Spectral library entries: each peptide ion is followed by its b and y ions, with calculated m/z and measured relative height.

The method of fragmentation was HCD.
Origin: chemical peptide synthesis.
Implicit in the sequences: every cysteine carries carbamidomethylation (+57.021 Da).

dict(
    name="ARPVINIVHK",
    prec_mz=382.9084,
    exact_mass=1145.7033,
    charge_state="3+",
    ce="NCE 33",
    moz=[142.59, 147.11, 192.12, 212.64, 228.15, 248.67, 269.18, 284.17, 305.69, 325.20, 326.20, 362.23, 383.24, 424.27, 496.32, 537.35, 610.37, 651.39, 723.45, 764.48, 863.55],
    i=[1, 5, 1, 1, 13, 1, 1, 31, 1, 4, 2, 1, 18, 100, 8, 15, 10, 14, 1, 1, 1],
    ann=["y2++", "y1+", "y3++", "b4++", "b2+", "y4++", "b5++", "y2+", "y5++", "b3+", "b6++", "y6++", "y3+", "b4+", "y4+", "b5+", "y5+", "b6+", "y6+", "b7+", "b8+"]
)

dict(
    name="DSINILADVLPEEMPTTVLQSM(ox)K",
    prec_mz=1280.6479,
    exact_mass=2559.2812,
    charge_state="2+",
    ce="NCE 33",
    moz=[203.07, 294.15, 316.15, 381.18, 430.19, 509.24, 543.28, 622.32, 656.36, 721.39, 727.40, 810.40, 822.44, 842.43, 923.49, 941.49, 1020.54, 1054.58, 1151.58, 1280.67, 1409.67, 1506.72, 1619.80, 1718.87, 1833.90, 1904.93],
    i=[5, 4, 15, 11, 56, 14, 71, 39, 26, 12, 20, 11, 9, 27, 15, 30, 37, 3, 13, 13, 5, 100, 21, 4, 5, 4],
    ann=["b2+", "y2+", "b3+", "y3+", "b4+", "y4+", "b5+", "y5+", "b6+", "y6+", "b7+", "y14++", "y7+", "b8+", "y8+", "b9+", "y9+", "b10+", "y10+", "b12+", "y12+", "y13+", "y14+", "y15+", "y16+", "y17+"]
)

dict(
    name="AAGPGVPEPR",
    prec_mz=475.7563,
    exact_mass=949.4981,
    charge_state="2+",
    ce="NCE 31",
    moz=[143.08, 175.12, 200.10, 272.17, 297.16, 299.17, 354.18, 376.21, 401.21, 404.72, 440.24, 453.25, 498.27, 597.34, 654.36, 679.34, 751.41, 808.43, 879.47],
    i=[6, 2, 3, 24, 1, 1, 2, 17, 1, 2, 1, 4, 100, 5, 13, 1, 9, 12, 1],
    ann=["b2+", "y1+", "b3+", "y2+", "b4+", "y5++", "b5+", "y7++", "y3+", "y8++", "y9++", "b6+", "y4+", "y5+", "y6+", "b8+", "y7+", "y8+", "y9+"]
)

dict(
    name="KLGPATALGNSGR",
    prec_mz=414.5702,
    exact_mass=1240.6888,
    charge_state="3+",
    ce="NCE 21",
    moz=[175.12, 217.11, 232.14, 242.19, 245.62, 284.68, 299.21, 302.16, 319.17, 320.19, 337.68, 376.74, 388.21, 433.22, 467.30, 490.24, 505.79, 568.35, 603.32, 639.38, 674.36, 752.47, 809.49],
    i=[3, 1, 3, 1, 2, 2, 1, 14, 7, 6, 2, 2, 1, 19, 5, 100, 1, 14, 23, 60, 5, 4, 2],
    ann=["y1+", "y4++", "y2+", "b2+", "y5++", "b6++", "b3+", "y6++", "y3+", "b7++", "y7++", "b8++", "y8++", "y4+", "b5+", "y5+", "b11++", "b6+", "y6+", "b7+", "y7+", "b8+", "b9+"]
)

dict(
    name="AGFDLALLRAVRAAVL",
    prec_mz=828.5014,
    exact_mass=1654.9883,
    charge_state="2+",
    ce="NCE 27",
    moz=[129.07, 132.10, 231.17, 391.16, 504.25, 529.35, 575.28, 576.88, 628.41, 633.42, 642.38, 677.90, 688.37, 690.94, 699.45, 713.42, 762.95, 792.98, 801.45, 957.55],
    i=[1, 1, 4, 6, 2, 4, 4, 6, 3, 100, 14, 2, 3, 3, 7, 7, 17, 2, 4, 3],
    ann=["b2+", "y1+", "y2+", "b4+", "b5+", "y5+", "b6+", "y11++", "y6+", "y12++", "b12++", "b13++", "b7+", "y13++", "y7+", "b14++", "b15++", "y15++", "b8+", "b9+"]
)

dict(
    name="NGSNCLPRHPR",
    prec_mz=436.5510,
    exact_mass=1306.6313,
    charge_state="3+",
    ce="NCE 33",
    moz=[172.07, 175.12, 205.12, 272.17, 283.17, 331.70, 388.24, 409.23, 468.25, 525.27, 565.33, 568.79, 597.30],
    i=[9, 50, 6, 19, 7, 76, 34, 13, 50, 100, 4, 47, 94],
    ann=["b2+", "y1+", "y3++", "y2+", "y4++", "y5++", "y6++", "y3+", "y7++", "y8++", "y4+", "y9++", "y10++"]
)